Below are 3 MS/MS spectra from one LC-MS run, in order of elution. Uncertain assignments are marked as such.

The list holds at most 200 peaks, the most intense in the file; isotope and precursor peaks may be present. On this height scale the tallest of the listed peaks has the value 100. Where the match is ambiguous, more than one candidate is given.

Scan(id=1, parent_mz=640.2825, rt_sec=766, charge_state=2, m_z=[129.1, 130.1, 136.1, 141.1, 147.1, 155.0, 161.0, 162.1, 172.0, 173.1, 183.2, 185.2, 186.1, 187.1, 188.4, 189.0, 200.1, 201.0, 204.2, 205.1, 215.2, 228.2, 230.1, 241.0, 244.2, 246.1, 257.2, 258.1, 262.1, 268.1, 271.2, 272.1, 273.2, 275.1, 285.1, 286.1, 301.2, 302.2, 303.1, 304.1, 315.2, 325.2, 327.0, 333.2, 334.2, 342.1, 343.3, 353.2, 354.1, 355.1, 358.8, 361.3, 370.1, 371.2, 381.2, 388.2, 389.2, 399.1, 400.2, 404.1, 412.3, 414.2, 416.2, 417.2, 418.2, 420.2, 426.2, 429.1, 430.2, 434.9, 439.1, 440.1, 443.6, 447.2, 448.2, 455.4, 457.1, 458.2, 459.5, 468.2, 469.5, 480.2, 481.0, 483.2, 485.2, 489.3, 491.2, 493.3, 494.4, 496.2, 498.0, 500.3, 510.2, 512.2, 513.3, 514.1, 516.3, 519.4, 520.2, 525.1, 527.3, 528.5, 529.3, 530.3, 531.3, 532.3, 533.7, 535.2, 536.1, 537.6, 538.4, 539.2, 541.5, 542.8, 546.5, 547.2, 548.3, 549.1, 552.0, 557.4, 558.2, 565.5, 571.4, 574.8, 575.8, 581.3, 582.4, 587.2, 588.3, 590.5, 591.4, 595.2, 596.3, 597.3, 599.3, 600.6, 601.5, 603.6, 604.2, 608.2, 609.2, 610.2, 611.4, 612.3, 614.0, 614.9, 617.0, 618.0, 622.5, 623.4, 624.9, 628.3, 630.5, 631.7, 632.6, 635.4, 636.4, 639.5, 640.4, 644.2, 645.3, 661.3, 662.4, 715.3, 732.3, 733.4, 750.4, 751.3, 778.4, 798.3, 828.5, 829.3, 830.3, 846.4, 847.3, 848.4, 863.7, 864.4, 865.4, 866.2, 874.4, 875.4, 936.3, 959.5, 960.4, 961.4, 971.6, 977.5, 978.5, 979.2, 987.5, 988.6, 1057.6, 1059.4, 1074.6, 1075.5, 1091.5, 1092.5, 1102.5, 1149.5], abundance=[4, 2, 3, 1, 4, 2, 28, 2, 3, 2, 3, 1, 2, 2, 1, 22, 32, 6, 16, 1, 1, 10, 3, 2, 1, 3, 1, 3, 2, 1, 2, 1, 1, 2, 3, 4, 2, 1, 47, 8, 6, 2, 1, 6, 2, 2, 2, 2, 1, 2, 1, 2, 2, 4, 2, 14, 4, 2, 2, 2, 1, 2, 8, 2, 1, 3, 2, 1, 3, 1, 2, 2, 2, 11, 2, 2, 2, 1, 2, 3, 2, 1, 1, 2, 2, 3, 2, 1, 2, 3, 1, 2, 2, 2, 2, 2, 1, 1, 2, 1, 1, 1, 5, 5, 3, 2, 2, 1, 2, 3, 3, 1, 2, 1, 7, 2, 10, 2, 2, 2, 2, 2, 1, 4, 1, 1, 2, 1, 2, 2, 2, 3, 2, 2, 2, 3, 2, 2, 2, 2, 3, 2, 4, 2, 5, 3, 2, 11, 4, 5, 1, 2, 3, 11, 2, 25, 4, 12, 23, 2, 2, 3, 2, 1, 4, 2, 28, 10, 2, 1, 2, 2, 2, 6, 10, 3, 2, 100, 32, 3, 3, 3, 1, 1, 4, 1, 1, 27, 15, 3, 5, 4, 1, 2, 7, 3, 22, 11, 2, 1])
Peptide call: GMNINDSTNEGK
Conf.: 0.99
Next best: none
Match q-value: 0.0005
Organism: Ruminiclostridium cellulolyticum
Measured neutral mass: 1278.550 Da
Fragment matches: y1 147.1 | a2 161.0 | y2-18 186.1 | b2 189.0 | y2 204.2 | a3 275.1 | b3-18 285.1 | b3-17 286.1 | b3 303.1 | y3-18 315.2 | y3 333.2 | a4 388.2 | b4 416.2 | b4 13C 417.2 | y4 447.2 | y4 13C 448.2 | b5-17 513.3 | y5 548.3 | y5 13C 549.1 | b6-17 628.3 | y6 635.4 | y6 13C 636.4 | y7 750.4 | y7 13C 751.3 | y8-18 846.4 | y8-17 847.3 | y8-17 13C 848.4 | y8 864.4 | y8 13C 865.4 | y9-17 960.4 | y9-17 13C 961.4 | y9 977.5 | y9 13C 978.5 | y10 1091.5 | y10 13C 1092.5

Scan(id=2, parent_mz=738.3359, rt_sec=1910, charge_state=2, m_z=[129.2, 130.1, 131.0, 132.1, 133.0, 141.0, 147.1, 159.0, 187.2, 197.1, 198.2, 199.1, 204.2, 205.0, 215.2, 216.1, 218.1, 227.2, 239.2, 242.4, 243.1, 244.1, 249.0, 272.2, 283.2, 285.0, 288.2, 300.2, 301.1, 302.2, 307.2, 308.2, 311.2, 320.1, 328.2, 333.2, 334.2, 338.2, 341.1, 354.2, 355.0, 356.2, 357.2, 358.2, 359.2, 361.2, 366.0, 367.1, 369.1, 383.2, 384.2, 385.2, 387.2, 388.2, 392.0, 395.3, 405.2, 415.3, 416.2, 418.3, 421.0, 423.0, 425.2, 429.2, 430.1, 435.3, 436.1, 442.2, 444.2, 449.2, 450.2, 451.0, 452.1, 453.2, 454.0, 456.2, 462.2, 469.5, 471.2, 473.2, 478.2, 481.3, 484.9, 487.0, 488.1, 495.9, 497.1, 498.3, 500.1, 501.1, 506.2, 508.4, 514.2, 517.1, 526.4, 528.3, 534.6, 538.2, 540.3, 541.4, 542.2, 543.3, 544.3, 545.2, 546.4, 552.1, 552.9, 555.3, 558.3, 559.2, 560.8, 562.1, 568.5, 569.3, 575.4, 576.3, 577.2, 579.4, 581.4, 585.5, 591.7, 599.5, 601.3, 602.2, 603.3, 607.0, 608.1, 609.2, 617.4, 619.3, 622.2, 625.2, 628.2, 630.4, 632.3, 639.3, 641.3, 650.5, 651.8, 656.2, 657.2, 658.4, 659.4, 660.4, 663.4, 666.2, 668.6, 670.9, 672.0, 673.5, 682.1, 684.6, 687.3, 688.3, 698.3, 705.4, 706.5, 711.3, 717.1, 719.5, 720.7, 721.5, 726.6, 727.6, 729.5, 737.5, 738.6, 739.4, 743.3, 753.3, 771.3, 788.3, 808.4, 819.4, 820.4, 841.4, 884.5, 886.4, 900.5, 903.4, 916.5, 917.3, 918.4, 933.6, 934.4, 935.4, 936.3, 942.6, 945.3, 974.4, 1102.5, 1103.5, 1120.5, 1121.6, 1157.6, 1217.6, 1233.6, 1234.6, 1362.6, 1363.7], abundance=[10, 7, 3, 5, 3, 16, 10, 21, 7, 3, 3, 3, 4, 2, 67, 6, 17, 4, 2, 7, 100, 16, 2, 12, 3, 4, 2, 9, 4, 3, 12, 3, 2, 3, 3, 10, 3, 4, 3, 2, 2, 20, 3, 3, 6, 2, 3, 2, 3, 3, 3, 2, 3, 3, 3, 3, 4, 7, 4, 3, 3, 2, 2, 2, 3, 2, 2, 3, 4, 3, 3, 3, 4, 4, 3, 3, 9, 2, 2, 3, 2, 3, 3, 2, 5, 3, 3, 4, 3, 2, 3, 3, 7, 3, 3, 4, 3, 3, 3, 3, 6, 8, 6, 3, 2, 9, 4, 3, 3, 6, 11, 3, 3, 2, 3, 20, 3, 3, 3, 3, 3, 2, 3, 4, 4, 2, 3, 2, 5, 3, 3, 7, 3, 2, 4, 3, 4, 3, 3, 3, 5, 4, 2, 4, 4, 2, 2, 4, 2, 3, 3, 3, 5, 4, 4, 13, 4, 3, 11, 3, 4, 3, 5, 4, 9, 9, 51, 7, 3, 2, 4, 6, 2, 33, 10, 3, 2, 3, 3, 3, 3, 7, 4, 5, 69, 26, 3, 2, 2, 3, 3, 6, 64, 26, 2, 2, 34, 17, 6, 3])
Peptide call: LELWDNQ(+0.98)NEDAK
Conf.: 0.75
Next best: LELWDNQN(+0.98)EDAK (0.20)
The peaks do not settle the modification site.
Organism: Ruminiclostridium cellulolyticum
Measured neutral mass: 1474.657 Da
Fragment matches (top candidate): y1-18 129.2 | y1 147.1 | immonium W 159.0 | a2 215.2 | y2 218.1 | b2 243.1 | y3 333.2 | b3-18 338.2 | b3 356.2 | b3 13C 357.2 | y4-18 444.2 | y4 462.2 | b4 542.2 | y9(2+) 560.8 | y5 576.3 | y5 13C 577.2 | y6-18 687.3 | y6 705.4 | y6 13C 706.5 | precursor-18(2+) 729.5 | b6 771.3 | y7 819.4 | y7 13C 820.4 | b7 900.5 | y8 934.4 | y8 13C 935.4 | y9-18 1102.5 | y9 1120.5 | y9 13C 1121.6 | y10 1233.6 | y10 13C 1234.6 | y11 1362.6 | y11 13C 1363.7

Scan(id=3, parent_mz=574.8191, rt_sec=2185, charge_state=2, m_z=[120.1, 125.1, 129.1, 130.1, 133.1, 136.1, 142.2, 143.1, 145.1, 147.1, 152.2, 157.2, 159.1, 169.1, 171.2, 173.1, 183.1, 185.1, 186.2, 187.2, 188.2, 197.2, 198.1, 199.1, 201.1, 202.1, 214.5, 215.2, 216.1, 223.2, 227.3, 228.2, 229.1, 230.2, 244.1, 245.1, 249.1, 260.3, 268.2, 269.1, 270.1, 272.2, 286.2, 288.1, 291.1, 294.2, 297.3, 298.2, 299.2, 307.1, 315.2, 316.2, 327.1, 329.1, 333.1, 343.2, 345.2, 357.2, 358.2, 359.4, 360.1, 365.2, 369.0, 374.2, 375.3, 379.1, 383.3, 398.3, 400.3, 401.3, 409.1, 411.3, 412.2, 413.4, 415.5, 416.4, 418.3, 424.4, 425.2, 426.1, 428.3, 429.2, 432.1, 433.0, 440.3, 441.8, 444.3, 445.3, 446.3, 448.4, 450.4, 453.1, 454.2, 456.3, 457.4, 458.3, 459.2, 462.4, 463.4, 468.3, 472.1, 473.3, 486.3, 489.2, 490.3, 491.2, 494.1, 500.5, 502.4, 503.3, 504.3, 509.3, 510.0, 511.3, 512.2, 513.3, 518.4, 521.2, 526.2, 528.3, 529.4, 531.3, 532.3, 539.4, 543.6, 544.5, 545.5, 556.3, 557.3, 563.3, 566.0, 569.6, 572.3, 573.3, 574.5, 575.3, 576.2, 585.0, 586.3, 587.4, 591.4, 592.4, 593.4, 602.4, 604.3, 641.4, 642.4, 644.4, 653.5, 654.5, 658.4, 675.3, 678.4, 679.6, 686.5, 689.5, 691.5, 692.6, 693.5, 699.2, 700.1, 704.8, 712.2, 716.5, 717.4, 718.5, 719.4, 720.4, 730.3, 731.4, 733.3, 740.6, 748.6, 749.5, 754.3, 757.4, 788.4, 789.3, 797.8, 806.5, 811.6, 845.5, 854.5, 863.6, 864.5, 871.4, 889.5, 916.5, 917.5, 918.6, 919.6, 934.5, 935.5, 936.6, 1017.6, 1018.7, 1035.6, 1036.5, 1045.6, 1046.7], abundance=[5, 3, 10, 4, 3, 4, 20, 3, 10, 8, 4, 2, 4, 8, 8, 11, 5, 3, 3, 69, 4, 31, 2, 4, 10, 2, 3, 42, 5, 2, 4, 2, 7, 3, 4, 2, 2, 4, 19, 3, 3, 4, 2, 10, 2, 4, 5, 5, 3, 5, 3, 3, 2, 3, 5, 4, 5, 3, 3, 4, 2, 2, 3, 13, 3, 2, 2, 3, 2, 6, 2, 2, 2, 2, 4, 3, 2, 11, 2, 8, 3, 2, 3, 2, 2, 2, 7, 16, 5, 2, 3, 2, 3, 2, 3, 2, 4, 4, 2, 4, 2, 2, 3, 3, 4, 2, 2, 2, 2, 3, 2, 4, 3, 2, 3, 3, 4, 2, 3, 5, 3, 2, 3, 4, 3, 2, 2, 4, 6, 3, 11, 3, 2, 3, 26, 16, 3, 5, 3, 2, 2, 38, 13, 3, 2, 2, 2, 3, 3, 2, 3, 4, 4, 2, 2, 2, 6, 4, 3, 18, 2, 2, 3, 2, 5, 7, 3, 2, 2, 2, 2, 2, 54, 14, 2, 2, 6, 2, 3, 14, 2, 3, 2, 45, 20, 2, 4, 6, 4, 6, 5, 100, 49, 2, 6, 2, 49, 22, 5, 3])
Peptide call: ITADGVFANIK
Conf.: 0.99
Next best: none
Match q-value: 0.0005
Organism: Ruminiclostridium cellulolyticum
Measured neutral mass: 1147.624 Da
Fragment matches: y1-18 129.1 | y1 147.1 | a2 187.2 | b2-18 197.2 | b2 215.2 | y2 260.3 | b3-18 268.2 | y3 374.2 | y3 13C 375.3 | b4-18 383.3 | b4 401.3 | b5-18 440.3 | y4 445.3 | y4 13C 446.3 | b6-18 539.4 | b6 557.3 | precursor-18(2+) 566.0 | y5 592.4 | y5 13C 593.4 | y6 691.5 | y6 13C 692.6 | y7 748.6 | y7 13C 749.5 | y8 863.6 | y8 13C 864.5 | b9 889.5 | y9 934.5 | y9 13C 935.5 | y10 1035.6 | y10 13C 1036.5

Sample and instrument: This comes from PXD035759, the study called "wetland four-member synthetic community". Cell pellets lysed in SDS/DTT buffer at 60 °C, TCA/acetone precipitation, filter-aided sample preparation with Trypsin/LysC digestion; 2D-LC-MS/MS, label-free, on an Orbitrap instrument. The sample: organism: Ruminiclostridium cellulolyticum + Desulfovibrio vulgaris + Methanospirillum hungatei + Methanosaeta concilii; strain: H10 + Hildenborough + JF-1 + GP6; material: cells (quad-culture cell pellet); medium: modified VM medium with 10 g/L cellulose. Enzyme used for proteolysis: trypsin. Recorded with HCD fragmentation (instrument: LTQ Orbitrap Elite). Fragment tolerance: 0.5 m/z.